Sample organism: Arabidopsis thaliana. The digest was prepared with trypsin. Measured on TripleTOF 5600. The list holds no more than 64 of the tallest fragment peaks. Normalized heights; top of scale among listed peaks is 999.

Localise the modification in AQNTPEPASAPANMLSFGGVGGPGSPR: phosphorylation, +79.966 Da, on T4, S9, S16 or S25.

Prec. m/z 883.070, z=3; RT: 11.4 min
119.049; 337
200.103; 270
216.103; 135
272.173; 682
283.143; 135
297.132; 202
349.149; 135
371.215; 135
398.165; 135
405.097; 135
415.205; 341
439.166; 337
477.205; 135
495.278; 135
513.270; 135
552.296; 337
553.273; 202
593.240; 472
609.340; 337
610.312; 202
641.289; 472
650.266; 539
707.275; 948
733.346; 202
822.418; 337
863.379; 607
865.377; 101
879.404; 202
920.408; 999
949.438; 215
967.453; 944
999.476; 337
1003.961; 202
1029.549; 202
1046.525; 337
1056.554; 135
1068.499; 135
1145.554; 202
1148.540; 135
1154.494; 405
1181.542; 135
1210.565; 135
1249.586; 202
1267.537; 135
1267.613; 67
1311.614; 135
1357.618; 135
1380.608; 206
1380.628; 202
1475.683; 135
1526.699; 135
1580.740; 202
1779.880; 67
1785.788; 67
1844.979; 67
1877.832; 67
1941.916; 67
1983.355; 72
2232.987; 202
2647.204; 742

A modification at S25 accounts for y7 at 707.275, y9 at 863.379 and y10 at 920.408, whereas one at S16 does not. Putting the modification on S25 matches y7 at 707.275, y10 at 920.408 and b10 at 967.453; putting it on S9 does not. The assignment to S25 agrees with y7 at 707.275, y10 at 920.408 and b10 at 967.453, while the assignment to T4 does not. Assigned site S25: AQNTPEPASAPANMLSFGGVGGPGS[+79.9663]PR.

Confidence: 0.99
Fragment assignments: 200.103 (b2), 272.173 (y2), 283.143 (internal-PAN), 349.149 (internal-SFGG), 398.165 (b4-NH3), 439.166 (y3), 552.296 (y6-H3PO4), 593.240 (y5), 641.289 (b6), 650.266 (y6), 707.275 (y7), 822.418 (y10-H3PO4), 863.379 (y9), 920.408 (y10), 949.438 (b10-H2O), 967.453 (b10), 1003.961 (y21²⁺), 1068.499 (y22²⁺), 1154.494 (y12), 1249.586 (b13), 1380.608 (y14-H2O), 1380.628 (b14), 1475.683 (b15-H2O), 1580.740 (b16), 2232.987 (y23), 2647.204 (precursor)